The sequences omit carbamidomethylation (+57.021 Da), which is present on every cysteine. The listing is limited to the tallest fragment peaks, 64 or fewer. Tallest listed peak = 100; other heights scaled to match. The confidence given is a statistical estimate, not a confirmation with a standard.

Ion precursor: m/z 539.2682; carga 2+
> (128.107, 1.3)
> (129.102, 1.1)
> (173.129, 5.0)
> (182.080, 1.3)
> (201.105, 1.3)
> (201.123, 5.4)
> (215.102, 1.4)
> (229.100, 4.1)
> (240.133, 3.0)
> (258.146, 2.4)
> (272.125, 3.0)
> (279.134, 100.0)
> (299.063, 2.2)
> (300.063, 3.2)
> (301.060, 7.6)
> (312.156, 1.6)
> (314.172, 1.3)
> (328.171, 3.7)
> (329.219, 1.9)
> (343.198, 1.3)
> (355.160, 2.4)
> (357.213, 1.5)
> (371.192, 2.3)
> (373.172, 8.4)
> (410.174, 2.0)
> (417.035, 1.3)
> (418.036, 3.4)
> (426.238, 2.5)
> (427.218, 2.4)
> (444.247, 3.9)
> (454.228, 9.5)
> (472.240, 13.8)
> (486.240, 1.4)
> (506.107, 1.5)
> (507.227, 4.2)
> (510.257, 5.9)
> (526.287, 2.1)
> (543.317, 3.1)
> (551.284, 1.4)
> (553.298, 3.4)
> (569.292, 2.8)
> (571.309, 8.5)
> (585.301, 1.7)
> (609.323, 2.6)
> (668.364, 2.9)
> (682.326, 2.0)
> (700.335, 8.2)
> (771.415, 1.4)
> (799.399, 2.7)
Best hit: VTGVDVPMPY (99%)
PTMs: none; Formula: C49H76N10O15S; Mass error: +0.6 ppm; Bonds covered: 8 of 9; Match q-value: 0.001; Neutral mass: 1076.522 Da
Interpreted peaks: y1 182.080, y2 279.134, y3 410.174, y4 507.227, b2 201.123, b3 258.146, b4 357.213, b5 472.240, b6 571.309, b7 668.364, b8 799.399, b3-H2O 240.133, b5-H2O 454.228, b6-H2O 553.298, a2 173.129, a4 329.219, a5 444.247, a6 543.317, internal PM-CO 201.105, internal VD 215.102, internal PM 229.100, internal GVD 272.125, internal DVP 312.156, internal VDV 314.172, internal VPM 328.171, internal GVDV 371.192, internal TGVD 373.172

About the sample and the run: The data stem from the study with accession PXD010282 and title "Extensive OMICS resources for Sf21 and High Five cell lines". The study covers Spodoptera frugiperda and Trichoplusia ni. enzyme=trypsin. Where isotope peaks gave a fragment's charge, it was converted to its singly charged m/z.